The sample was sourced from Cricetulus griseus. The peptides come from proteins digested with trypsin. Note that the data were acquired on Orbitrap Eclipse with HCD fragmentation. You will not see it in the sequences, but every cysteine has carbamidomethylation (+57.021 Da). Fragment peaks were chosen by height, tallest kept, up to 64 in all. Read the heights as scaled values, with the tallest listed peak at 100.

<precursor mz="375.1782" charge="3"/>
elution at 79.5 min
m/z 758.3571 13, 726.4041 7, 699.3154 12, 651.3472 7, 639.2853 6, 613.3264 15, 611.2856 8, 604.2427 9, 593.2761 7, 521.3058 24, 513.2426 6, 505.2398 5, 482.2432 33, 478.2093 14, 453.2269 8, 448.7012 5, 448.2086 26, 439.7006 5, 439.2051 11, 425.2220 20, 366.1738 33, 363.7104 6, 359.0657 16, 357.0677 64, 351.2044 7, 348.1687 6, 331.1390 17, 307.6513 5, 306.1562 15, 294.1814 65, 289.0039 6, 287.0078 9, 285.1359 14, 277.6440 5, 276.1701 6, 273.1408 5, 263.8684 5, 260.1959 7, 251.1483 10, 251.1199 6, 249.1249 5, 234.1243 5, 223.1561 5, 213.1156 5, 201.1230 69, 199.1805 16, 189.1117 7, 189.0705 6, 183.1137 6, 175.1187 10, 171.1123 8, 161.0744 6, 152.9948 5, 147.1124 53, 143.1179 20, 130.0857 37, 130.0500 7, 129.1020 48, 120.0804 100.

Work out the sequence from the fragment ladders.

Precursor: m/z 375.1782; charge: 3+; neutral mass: 1122.513 Da.

The y ladder begins at 19.018 (water plus a proton) and is read from the C-terminus:
y1 147.1124: +128.0946 = K
y2 294.1814: +147.0690 = F
y3 425.2220: +131.0406 = M
y4 482.2432: +57.0212 = G
y5 611.2856: +129.0424 = E
y6 758.3571: +147.0715 = F
How far from the last y ion to MH+? 365.16 = residues not identified by this step

b fragments, read from the N-terminus, starting with one proton (1.007):
b 366.1738: +365.1665 = residues not identified by this step
b 513.2426: +147.0688 = F
b 699.3154: +186.0728 = a gap, perhaps W, or A + D, or E + G
Gap from the last b ion to MH+ - H2O: 406.19 = residues not identified by this step

These steps get as far as <gap 365.1665>FEGMFK, leaving the gaps open.

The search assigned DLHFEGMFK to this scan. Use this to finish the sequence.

DLH weighs 365.170, for the gap of 365.1665.
Total: 1122.517 Da calculated, 1122.513 Da from the precursor.

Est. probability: 99%
Marked peaks: 120.0804 immonium F | 129.1020 y1-H2O | 130.0857 y1-NH3 | 147.1124 y1 | 161.0744 internal GM-CO | 189.0705 internal GM | 201.1230 a2 | 213.1156 y3²⁺ | 223.1561 internal LH-CO | 251.1483 internal LH | 276.1701 y2-H2O | 285.1359 internal HF | 294.1814 y2 | 348.1687 b3-H2O | 366.1738 b3 | 425.2220 y3 | 439.2051 y7-H2O²⁺ | 439.7006 y7-NH3²⁺ | 448.2086 y7²⁺ | 482.2432 y4 | 513.2426 b4 | 593.2761 y5-H2O | 611.2856 y5 | 699.3154 b6 | 758.3571 y6